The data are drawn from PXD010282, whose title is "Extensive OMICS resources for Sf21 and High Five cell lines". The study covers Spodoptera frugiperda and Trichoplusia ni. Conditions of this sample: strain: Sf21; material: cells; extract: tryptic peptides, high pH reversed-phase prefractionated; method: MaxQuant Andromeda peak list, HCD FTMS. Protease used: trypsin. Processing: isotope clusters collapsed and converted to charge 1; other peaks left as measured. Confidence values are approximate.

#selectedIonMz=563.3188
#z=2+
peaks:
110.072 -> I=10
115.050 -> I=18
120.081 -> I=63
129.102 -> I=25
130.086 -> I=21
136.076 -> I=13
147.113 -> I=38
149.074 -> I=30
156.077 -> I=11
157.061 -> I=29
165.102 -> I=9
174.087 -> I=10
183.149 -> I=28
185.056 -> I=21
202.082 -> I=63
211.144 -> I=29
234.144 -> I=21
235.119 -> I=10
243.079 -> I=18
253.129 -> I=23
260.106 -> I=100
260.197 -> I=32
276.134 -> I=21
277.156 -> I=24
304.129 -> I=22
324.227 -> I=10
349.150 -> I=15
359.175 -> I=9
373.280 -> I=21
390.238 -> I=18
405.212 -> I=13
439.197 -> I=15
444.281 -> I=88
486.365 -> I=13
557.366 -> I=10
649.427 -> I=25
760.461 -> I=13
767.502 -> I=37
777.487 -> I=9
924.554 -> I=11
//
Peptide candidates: {"SNFQYLLLK": 0.99}
Chemical formula: C54H84N12O14
Calculated monoisotopic mass: 1124.6230 Da
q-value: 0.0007
Precursor neutral mass: 1124.623 Da
Annotation:
202.082,b2
120.081,immonium F
147.113,y1
260.197,y2
129.102,y1-H2O
649.427,y5
373.280,y3
185.056,b2-NH3
130.086,y1-NH3
390.238,internal YLL
349.150,b3
439.197,internal FQY
405.212,internal QYL
136.076,immonium Y
486.365,y4
760.461,y6-NH3
924.554,y7
174.087,a2
777.487,y6